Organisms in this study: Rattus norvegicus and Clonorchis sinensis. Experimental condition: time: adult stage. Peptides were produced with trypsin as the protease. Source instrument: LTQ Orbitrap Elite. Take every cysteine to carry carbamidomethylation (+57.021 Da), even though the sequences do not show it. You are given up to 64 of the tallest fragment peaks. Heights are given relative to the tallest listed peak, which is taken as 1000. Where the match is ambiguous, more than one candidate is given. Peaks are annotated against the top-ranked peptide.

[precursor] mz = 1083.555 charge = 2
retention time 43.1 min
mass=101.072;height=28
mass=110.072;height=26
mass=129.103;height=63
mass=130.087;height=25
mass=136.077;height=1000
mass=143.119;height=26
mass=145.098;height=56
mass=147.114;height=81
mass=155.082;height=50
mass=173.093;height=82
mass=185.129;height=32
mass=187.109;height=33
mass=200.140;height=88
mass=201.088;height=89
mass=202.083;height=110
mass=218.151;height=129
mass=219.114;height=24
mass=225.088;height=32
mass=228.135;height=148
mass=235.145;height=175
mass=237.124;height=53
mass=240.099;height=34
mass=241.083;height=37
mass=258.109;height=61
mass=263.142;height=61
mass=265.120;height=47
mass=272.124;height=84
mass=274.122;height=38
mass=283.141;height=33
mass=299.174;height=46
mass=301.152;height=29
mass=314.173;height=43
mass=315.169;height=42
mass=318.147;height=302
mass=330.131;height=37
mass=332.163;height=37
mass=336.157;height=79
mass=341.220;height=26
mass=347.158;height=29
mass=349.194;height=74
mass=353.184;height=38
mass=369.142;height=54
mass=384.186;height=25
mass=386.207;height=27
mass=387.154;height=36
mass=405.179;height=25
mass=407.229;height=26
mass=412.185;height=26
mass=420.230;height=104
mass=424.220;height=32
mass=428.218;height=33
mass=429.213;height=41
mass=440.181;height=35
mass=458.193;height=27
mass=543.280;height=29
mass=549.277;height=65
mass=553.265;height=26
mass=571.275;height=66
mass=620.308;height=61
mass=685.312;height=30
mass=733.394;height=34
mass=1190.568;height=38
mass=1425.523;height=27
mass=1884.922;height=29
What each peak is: 147.11 -> y(1), 218.15 -> y(2), 349.19 -> y(3), 420.23 -> y(4), 549.28 -> y(5), 620.31 -> y(6), 733.39 -> y(7), 1190.57 -> y(11), 173.09 -> b(2), 336.16 -> b(3), 129.10 -> y(1)-H2O, 130.09 -> y(1)-NH3, 200.14 -> y(2)-H2O, 332.16 -> y(3)-NH3, 155.08 -> b(2)-H2O, 318.15 -> b(3)-H2O, 145.10 -> a(2), 185.13 -> internal-IA, 187.11 -> internal-VS, 201.09 -> internal-AE, 202.08 -> internal-SN, 228.14 -> internal-NL, 235.15 -> internal-YV-CO, 237.12 -> internal-TY-CO, 240.10 -> internal-EQ-H2O, 258.11 -> internal-EQ, 263.14 -> internal-YV, 265.12 -> internal-TY, 272.12 -> internal-AEA, 274.12 -> internal-AMA, 283.14 -> internal-VSN-H2O, 299.17 -> internal-NIA, 301.15 -> internal-VSN, 314.17 -> internal-IAE, 315.17 -> internal-SNL, 330.13 -> internal-AEE, 341.22 -> internal-LNI, 369.14 -> internal-EEQ-H2O, 387.15 -> internal-EEQ, 428.22 -> internal-NIAE, 429.21 -> internal-SNLN, 458.19 -> internal-AEEQ, 101.07 -> imm. Q, 136.08 -> imm. Y
Suggested sequence: ATYVSNLNIAEEQLAEAMAK
Chance of being right: 99%
Modifications: none
Formula: C93H152N24O33S
Matched intensity: 86%
Bond coverage: 10 of 19
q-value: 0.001
Source protein: Superoxide dismutase (CSKR_108764, Q6Q2Z4)
Location: 64-83
Specificity: one end was not made by the enzyme